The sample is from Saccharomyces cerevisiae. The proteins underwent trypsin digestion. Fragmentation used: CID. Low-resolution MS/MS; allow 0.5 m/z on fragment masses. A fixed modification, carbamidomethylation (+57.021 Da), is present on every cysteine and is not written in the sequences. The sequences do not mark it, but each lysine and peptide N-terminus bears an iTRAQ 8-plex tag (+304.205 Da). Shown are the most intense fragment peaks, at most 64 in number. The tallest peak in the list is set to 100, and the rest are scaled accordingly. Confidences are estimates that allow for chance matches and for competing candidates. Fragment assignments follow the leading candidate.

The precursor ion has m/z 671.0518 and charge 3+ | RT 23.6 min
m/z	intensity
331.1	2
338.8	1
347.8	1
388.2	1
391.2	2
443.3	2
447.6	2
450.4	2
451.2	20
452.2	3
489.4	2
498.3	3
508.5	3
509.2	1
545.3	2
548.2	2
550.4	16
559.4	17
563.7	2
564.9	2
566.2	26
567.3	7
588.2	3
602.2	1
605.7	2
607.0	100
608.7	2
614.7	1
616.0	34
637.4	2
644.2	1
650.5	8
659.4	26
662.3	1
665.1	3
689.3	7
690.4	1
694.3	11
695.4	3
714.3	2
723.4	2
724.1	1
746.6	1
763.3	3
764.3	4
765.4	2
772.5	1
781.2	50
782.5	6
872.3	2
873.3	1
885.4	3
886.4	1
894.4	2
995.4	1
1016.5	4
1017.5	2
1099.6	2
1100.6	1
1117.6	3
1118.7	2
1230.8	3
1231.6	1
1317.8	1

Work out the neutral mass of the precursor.
Neutral mass: 2010.134 Da; formula: (m/z − 1.00728) × 3.

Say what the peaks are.
451.2 -> y_1 | 566.2 -> y_2 | 694.3 -> y_3 | 391.2 -> y_4++ | 447.6 -> y_5++ | 498.3 -> y_6++ | 588.2 -> b_3 | 689.3 -> b_4 | 885.4 -> b_6 | 1016.5 -> b_7 | 1117.6 -> b_8 | 559.4 -> b_8++ | 616.0 -> b_9++ | 659.4 -> b_10++ | 723.4 -> b_11++ | 763.3 -> y_4-H2O | 764.3 -> y_4-NH3 | 550.4 -> b_8-H2O++ | 607.0 -> b_9-H2O++ | 650.5 -> b_10-H2O++ | 714.3 -> b_11-H2O++ | 781.2 -> y_4 or b_12++ | 665.1 -> precursor-H2O+++ | 452.2 -> y_1 isotope | 567.3 -> y_2 isotope | 690.4 -> b_4 isotope | 695.4 -> y_3 isotope | 765.4 -> y_4-NH3 isotope | 886.4 -> b_6 isotope | 1017.5 -> b_7 isotope | 1118.7 -> b_8 isotope

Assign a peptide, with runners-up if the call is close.
PSVTPVMTISQDK
Reliability: secure
Runners-up: none

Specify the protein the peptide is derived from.
Pentafunctional AROM polypeptide (ARO1, P08566), residues 1536 to 1548.

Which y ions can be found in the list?
y1, y2, y3, y4, y5 and y6.

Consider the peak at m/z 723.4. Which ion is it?
Identity of m/z 723.4: b_11++ - the first 11 residues (PSVTPVMTISQ), charge 2+.